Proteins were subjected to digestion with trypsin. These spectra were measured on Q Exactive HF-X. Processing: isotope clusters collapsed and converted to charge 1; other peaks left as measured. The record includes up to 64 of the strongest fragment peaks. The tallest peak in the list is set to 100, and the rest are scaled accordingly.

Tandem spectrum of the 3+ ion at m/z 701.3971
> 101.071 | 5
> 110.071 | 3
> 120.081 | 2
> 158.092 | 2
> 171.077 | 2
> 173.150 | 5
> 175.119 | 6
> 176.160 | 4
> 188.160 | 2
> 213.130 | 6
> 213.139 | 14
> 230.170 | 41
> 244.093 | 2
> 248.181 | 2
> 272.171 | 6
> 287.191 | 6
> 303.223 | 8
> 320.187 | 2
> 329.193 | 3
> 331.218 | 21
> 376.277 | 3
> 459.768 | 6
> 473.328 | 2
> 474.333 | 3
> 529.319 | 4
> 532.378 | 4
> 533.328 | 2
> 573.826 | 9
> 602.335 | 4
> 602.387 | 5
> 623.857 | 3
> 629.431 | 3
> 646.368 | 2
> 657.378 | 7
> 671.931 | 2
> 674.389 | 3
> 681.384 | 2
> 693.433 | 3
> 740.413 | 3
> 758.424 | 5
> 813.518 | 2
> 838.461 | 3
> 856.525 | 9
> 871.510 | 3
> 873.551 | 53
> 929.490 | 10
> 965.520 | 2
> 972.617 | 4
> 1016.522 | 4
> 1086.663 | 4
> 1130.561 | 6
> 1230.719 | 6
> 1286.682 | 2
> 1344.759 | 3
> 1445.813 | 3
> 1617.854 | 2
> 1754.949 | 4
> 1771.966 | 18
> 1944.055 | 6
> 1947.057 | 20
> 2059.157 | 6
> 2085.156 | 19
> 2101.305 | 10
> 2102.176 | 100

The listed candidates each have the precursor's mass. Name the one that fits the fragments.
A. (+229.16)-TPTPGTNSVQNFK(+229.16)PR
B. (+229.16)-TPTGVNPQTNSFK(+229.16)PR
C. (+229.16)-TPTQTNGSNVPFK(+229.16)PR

Answer: C
Matching b and y ions: 6 for A, 6 for B and 17 for C.

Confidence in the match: 0.99
Fragment matches: 175.119: y1+, 272.171: y2+, 629.431: y3+, 873.551: y5+, 972.617: y6+, 1086.663: y7+, 1230.719: y9+, 1344.759: y10+, 1445.813: y11+, 1771.966: y14+, 331.218: b1+, 529.319: b3+, 657.378: b4+, 758.424: b5+, 929.490: b7+, 1016.522: b8+, 1130.561: b9+, 158.092: y1-NH3+, 856.525: y5-NH3+, 1754.949: y14-NH3+, 740.413: b5-H2O+, 303.223: a1+, 2102.176: parent+, 602.387: int PFK(+229.16), 101.071: imm(Q), 120.081: imm(F), 230.170: tag ion